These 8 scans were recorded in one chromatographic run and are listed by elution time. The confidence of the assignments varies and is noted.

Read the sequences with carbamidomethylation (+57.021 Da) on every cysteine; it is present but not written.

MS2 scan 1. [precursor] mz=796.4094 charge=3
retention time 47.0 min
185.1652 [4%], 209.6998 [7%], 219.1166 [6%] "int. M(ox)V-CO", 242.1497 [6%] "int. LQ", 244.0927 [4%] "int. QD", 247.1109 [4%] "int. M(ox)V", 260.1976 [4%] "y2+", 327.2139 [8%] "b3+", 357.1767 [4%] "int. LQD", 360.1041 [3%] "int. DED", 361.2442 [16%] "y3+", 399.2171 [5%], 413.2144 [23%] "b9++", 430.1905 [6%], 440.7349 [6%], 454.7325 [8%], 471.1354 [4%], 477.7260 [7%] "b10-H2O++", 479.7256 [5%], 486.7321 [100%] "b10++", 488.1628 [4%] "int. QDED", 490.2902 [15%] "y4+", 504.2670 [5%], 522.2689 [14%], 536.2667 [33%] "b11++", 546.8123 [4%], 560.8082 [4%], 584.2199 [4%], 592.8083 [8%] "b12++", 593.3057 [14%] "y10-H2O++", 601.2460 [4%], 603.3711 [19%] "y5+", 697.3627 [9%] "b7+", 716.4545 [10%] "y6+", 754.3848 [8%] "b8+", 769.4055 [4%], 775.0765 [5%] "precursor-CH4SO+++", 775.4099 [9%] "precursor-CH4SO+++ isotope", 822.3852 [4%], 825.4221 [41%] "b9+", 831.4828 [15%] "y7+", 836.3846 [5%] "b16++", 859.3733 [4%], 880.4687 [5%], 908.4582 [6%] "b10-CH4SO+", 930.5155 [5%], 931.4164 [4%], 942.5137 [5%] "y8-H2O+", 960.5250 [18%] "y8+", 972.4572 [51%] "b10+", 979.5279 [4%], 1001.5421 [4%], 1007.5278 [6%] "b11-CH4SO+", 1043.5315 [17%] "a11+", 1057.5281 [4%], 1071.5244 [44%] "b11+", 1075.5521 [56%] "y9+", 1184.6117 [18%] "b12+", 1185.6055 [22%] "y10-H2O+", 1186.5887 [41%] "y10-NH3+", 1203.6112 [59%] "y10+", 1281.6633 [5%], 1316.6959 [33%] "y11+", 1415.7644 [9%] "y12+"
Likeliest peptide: LGRPSGEGAM(ox)VLQDEDILETIK [very strong, 99%]
Bonds covered: 15 of 21

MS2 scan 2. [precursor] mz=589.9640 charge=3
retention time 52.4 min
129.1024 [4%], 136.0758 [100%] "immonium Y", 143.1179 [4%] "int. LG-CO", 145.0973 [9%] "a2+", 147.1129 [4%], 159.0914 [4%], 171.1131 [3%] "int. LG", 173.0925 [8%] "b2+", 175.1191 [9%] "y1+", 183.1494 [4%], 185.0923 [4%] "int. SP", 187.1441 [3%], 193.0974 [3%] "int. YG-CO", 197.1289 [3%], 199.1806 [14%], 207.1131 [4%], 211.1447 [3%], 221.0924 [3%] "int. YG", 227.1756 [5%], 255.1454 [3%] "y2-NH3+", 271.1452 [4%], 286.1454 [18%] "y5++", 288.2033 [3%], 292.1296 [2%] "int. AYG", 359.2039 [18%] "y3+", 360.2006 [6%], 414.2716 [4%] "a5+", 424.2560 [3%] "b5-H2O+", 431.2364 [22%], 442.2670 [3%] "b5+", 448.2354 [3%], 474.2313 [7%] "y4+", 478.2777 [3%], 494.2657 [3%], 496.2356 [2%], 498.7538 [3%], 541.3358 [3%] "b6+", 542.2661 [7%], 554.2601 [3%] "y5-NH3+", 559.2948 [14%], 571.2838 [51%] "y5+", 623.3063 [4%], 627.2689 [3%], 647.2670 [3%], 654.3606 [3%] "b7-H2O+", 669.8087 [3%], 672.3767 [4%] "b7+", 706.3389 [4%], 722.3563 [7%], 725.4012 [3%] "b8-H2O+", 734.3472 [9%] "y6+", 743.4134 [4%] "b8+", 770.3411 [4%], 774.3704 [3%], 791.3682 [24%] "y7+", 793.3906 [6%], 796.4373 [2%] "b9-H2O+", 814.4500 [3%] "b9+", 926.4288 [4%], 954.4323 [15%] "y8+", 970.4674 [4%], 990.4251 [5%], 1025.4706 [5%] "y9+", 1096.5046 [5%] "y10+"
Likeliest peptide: TALGVVMAAYGYPDSPR [very strong, 99%]
Bonds covered: 12 of 16

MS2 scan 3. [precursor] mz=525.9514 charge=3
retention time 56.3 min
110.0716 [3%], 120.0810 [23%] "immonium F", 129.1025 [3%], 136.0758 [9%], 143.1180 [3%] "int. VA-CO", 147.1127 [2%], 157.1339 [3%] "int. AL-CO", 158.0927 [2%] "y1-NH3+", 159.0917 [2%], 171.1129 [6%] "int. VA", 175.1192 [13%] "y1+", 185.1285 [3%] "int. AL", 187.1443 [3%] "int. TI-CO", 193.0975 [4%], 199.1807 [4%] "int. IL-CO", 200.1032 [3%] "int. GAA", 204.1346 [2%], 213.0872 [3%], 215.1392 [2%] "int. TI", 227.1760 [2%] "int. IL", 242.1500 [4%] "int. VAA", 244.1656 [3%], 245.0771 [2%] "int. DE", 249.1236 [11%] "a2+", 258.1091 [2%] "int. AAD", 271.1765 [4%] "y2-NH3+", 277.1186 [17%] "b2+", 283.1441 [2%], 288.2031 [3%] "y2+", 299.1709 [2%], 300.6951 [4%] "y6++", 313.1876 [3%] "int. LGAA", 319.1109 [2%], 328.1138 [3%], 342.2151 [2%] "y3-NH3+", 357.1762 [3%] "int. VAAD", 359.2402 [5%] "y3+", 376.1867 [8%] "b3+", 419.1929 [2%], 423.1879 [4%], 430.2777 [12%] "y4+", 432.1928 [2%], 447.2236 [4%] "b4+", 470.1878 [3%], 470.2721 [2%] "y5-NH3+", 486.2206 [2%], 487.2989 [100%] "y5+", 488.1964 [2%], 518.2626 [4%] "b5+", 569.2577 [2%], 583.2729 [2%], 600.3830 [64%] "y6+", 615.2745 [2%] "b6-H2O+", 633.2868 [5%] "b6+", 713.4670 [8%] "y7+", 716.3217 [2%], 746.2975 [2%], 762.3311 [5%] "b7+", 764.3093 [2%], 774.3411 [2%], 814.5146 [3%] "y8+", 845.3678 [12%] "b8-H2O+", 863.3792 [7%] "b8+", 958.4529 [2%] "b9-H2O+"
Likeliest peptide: FEVAADETILGAALR [very strong, 99%]
Bonds covered: 13 of 14

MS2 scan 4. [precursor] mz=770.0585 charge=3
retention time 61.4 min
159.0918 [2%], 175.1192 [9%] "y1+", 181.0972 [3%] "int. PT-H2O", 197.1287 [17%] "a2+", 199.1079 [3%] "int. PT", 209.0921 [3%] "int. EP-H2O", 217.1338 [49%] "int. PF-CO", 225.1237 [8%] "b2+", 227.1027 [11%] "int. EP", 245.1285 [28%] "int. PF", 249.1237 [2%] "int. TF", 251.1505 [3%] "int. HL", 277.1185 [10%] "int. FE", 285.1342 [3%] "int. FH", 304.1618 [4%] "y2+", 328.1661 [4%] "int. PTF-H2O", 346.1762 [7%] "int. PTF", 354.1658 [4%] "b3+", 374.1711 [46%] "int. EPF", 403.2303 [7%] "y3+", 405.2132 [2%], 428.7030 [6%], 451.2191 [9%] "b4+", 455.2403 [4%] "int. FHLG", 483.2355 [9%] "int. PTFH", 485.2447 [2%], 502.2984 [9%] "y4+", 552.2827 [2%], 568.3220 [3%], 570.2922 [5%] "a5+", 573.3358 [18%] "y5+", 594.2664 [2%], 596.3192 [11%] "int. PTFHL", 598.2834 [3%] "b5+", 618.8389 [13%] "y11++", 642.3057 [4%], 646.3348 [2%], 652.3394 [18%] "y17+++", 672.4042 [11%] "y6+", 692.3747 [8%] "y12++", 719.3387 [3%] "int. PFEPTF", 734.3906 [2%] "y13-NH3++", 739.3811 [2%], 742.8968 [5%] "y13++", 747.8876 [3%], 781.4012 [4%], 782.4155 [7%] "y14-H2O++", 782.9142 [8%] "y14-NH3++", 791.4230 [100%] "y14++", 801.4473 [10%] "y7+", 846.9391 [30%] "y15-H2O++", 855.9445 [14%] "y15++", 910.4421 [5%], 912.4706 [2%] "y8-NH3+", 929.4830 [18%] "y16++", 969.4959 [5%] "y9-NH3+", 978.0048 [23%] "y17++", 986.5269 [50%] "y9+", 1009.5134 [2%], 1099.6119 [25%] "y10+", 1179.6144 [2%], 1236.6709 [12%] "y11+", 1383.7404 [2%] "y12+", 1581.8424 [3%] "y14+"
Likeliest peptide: (pyro)-QIEPFEPTFHLGQEVAVVER [very strong, 99%]
Bonds covered: 17 of 19

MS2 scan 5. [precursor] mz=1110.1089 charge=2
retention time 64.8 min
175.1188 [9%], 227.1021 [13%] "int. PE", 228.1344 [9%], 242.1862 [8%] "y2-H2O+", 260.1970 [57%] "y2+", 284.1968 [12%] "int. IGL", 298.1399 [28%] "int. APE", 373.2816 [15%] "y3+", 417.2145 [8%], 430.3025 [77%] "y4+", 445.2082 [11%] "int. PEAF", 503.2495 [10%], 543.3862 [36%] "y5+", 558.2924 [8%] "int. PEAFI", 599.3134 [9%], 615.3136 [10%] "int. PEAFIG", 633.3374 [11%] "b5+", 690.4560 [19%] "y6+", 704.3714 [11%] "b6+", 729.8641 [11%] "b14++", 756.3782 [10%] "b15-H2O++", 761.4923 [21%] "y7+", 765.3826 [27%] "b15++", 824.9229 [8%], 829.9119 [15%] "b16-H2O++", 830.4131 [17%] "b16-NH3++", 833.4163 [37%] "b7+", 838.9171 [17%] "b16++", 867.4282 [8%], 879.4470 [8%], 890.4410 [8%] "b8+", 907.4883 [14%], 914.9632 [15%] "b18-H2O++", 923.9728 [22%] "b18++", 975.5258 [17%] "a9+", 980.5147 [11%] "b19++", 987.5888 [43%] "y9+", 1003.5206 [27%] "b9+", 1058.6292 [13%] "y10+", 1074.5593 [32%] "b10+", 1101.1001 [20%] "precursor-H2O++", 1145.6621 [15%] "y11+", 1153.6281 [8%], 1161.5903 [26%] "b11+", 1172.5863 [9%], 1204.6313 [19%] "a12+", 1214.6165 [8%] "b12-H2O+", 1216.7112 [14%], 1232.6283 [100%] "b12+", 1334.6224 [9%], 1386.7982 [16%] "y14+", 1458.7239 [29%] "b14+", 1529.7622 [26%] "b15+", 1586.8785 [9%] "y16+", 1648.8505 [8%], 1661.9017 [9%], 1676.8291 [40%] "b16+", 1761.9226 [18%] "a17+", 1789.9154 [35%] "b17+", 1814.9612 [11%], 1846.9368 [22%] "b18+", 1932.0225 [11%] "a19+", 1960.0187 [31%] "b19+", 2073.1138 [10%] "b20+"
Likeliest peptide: FRESIAEGLASAPEAFIGLLK [very strong, 99%]
Bonds covered: 15 of 20

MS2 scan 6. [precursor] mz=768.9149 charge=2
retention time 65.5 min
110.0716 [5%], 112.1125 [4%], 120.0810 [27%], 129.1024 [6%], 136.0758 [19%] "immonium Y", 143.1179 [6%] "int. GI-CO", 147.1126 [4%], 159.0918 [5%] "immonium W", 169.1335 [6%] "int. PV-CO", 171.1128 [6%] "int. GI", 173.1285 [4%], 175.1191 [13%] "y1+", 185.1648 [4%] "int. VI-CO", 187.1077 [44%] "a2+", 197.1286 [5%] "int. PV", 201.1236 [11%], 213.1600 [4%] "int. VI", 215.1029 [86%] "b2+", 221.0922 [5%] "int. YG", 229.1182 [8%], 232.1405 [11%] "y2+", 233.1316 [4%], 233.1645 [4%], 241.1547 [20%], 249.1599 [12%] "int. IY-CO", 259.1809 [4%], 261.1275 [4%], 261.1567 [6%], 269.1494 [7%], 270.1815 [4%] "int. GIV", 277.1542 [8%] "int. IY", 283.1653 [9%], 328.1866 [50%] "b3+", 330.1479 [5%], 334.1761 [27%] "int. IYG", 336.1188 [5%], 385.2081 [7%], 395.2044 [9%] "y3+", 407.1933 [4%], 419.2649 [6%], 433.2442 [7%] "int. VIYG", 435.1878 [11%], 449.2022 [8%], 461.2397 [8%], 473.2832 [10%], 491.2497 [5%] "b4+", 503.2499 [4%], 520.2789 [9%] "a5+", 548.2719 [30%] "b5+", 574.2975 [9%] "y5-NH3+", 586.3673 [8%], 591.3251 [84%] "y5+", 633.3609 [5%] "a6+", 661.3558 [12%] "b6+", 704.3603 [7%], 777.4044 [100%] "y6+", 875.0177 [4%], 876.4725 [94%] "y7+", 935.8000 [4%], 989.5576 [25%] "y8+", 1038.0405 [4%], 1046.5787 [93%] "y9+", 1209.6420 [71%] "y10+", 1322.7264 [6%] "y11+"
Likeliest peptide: DVIYGIVWPVYGR [very strong, 99%]
Bonds covered: 10 of 12

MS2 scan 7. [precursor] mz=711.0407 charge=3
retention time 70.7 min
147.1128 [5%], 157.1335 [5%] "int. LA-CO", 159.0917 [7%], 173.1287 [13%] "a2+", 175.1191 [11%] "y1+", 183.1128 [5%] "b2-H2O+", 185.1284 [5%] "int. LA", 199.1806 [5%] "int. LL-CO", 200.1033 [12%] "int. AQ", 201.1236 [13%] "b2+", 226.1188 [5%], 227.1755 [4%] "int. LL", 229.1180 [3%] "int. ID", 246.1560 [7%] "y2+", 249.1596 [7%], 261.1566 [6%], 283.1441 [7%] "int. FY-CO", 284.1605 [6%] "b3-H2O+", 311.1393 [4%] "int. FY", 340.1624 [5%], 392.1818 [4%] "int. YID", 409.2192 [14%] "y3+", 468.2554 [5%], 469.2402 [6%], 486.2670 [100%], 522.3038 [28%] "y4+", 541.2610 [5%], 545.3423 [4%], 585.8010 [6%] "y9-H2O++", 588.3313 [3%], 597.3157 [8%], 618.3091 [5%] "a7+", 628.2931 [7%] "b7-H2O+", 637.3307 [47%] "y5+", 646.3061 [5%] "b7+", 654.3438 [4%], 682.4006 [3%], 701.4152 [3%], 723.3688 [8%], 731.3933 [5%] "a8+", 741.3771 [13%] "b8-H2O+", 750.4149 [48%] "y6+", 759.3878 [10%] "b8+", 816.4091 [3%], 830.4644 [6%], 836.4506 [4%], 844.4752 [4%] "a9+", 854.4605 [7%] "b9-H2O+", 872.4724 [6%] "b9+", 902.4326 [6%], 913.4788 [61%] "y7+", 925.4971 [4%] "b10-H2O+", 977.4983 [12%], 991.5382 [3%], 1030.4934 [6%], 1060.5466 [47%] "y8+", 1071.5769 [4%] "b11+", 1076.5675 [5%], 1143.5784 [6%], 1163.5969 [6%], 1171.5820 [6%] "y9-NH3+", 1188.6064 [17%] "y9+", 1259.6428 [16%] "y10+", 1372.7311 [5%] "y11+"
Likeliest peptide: VTTADGTLLAQFYIDLYAR [very strong, 99%]
Bonds covered: 13 of 18

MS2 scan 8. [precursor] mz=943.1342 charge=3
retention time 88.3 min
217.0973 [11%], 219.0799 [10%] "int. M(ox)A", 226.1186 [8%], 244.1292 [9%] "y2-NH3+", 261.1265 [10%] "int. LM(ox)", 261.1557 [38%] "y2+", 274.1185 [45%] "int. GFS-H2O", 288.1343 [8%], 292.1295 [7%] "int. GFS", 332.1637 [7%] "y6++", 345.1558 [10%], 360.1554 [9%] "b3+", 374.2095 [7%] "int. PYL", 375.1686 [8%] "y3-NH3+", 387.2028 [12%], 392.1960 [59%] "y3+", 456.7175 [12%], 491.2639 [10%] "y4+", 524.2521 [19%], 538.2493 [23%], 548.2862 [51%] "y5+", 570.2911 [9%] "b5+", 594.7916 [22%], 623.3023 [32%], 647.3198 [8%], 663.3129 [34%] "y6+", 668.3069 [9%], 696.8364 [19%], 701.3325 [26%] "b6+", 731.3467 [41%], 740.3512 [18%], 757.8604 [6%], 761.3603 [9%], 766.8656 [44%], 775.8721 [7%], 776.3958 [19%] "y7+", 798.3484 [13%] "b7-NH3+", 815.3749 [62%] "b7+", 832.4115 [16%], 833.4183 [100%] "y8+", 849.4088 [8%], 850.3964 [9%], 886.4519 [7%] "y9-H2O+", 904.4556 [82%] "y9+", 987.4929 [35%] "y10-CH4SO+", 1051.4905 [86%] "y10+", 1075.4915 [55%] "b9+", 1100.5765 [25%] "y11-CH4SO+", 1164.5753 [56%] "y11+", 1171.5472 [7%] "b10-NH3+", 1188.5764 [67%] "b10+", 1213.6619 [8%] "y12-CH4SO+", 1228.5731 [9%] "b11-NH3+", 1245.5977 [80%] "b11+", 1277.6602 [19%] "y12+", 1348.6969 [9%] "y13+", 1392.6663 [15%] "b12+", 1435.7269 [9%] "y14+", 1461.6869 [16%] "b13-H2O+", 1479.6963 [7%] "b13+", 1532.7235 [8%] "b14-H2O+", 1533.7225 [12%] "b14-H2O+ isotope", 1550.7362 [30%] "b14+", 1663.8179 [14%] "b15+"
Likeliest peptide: PFDPLMNPYLGFSALLM(ox)AGLDGVMNK [moderate, 70%]; else FPDPLMNPYLGFSALLM(ox)AGLDGVMNK [very weak, 5%]; else something unlisted [very weak, 25%]
The order of two neighbouring residues is in doubt.

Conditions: The sample is from Cupriavidus necator H16. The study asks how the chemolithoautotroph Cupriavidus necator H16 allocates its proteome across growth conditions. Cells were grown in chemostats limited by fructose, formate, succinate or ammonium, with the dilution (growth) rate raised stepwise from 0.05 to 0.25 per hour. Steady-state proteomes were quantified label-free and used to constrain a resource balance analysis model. Sample conditions: strain: H16 (DSM 428); genome: GCA_000009285.2; material: whole cells; setting: chemostat steady state; medium: minimal medium, ammonium limitation (fructose carbon source); dilution rate: 0.25 per hour. Digest: trypsin. How were the spectra acquired? On Q Exactive HF, using HCD.